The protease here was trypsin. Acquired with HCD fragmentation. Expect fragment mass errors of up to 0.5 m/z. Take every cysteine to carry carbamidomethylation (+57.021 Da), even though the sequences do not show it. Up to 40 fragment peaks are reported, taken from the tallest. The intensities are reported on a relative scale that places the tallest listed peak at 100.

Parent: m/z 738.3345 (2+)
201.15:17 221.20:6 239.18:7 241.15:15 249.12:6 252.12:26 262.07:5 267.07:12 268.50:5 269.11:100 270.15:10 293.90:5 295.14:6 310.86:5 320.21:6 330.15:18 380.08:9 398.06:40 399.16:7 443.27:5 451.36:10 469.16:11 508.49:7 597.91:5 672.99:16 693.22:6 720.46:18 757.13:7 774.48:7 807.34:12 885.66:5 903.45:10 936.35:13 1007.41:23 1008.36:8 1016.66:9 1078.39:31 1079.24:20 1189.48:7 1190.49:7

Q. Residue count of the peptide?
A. A total of 12 residues.

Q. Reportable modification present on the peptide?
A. No, none.

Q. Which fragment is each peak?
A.
y3: 451.36
y5: 693.22
y6: 807.34
y7: 936.35
y8: 1007.41
y9: 1078.39
y11++: 672.99
b2: 269.11
b3: 398.06
b4: 469.16
y10-H2O: 1189.48
b3-H2O: 380.08
a2: 241.15
b3 isotope: 399.16
y9 isotope: 1079.24

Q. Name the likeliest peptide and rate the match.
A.
1) MHEAAENLEFER | very high, 99%

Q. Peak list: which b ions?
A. b2, b3 and b4.